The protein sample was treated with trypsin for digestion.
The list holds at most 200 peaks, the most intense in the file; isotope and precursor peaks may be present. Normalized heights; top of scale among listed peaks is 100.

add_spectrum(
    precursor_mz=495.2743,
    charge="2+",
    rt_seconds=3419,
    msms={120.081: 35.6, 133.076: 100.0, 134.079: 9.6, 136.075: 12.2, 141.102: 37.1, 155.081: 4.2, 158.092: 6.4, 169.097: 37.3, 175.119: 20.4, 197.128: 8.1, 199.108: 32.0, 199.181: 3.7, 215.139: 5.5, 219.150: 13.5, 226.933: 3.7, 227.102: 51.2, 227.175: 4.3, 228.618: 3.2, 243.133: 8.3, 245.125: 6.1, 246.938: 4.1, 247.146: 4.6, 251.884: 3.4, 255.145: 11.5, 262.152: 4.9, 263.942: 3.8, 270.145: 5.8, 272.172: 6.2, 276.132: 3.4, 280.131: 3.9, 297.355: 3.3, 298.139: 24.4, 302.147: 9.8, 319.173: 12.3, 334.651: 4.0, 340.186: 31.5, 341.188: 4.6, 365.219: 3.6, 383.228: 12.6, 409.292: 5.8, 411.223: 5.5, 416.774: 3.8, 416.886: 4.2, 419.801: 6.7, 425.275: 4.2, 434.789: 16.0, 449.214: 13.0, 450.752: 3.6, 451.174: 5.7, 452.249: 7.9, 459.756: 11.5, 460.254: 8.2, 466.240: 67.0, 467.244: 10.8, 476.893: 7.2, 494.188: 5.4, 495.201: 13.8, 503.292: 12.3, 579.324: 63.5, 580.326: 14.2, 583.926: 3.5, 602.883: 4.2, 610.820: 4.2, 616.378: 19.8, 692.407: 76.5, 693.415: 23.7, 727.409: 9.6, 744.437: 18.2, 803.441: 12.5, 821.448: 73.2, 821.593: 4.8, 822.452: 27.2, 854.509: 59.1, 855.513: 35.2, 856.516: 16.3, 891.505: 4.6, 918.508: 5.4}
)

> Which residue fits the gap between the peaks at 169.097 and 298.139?
The gap amounts to 129.042; the matching residue is glutamate (E) at residue mass 129.043.

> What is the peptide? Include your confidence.
  APELLYGAR (prob. 0.99)

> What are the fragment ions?
136.075 Y immonium
141.102 a2
158.092 y1-NH3
169.097 b2
175.119 y1
199.108 internal PE-CO
199.181 internal LL-CO
215.139 internal EL-CO
227.102 internal PE
227.175 internal LL
243.133 internal EL
270.145 a3
280.131 b3-H2O
298.139 b3
340.186 internal PEL
341.188 internal PEL isotope
383.228 a4
411.223 b4
449.214 y4-NH3
450.752 y8-H2O++
459.756 y8++
460.254 y8++ isotope
466.240 y4
467.244 y4 isotope
579.324 y5
580.326 y5 isotope
692.407 y6
693.415 y6 isotope
803.441 y7-H2O
821.448 y7
822.452 y7 isotope
918.508 y8